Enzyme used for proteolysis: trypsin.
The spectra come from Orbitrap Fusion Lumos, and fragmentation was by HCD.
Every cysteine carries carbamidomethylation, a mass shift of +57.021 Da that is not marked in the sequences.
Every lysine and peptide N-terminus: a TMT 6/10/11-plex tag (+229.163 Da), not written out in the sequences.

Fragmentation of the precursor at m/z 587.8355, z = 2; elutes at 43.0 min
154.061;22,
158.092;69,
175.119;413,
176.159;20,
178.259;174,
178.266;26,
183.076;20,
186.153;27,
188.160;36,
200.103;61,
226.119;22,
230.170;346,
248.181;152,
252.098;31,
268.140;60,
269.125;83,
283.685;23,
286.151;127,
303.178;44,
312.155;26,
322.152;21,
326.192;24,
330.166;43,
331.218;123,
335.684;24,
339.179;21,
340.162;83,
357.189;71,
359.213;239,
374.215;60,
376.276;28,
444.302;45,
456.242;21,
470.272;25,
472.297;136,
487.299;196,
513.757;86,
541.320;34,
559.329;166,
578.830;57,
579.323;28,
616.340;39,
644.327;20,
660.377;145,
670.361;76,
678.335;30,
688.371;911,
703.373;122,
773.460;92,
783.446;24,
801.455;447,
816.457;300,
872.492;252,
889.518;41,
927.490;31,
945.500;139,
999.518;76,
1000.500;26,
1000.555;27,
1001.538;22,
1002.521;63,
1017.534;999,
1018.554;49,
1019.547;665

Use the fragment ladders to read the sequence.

The precursor at m/z 587.8355, charge 2+, has a neutral mass of 1173.656 Da.

Reading from the C-terminal end, the y series starts at water plus a proton (19.018):
y1 175.119: +156.101 = R
y2 303.178: +128.059 = Q
y3 374.215: +71.037 = A
y4 487.299: +113.084 = L/I
y5 616.340: +129.041 = E
y6 703.373: +87.033 = S
y7 816.457: +113.084 = L/I
The gap from the last y ion to the whole peptide (MH+) is 358.21, which corresponds to E with the terminal +229.16

With a proton (1.007) as the starting point, the b ladder from the N-terminus reads:
b1 359.213: +358.206 = E with the terminal +229.16
b2 472.297: +113.084 = L/I
b3 559.329: +87.032 = S
b4 688.371: +129.042 = E
b5 801.455: +113.084 = L/I
b6 872.492: +71.037 = A
b7 1000.555: +128.063 = Q
From the last b ion to the whole peptide (MH+ - H2O): 156.10 = R

The matched peptide is ELSEIAQR, calculated mass 1173.656 Da. The steps do not tell L from I, so the letters chosen there are not shown by the ladders.

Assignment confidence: very strong
Peak assignments: b4 at 688.371, b5 at 801.455, y1 at 175.119, whole tag at 230.170, y7 at 816.457, b6 at 872.492, b1 at 359.213, y4 at 487.299, b3 at 559.329, a4 at 660.377, b2 at 472.297, y2-NH3 at 286.151, a1 at 331.218, y6 at 703.373, a5 at 773.460, b4-H2O at 670.361, y3-NH3 at 357.189, y1-NH3 at 158.092, AQ internal at 200.103, y3 at 374.215, precursor-H2O++ at 578.830, a2 at 444.302, y2 at 303.178, LSE internal at 330.166, y5 at 616.340, b3-H2O at 541.320, precursor-NH3++ at 579.323, b7 at 1000.555, LSE-H2O internal at 312.155, y4-NH3 at 470.272, b5-H2O at 783.446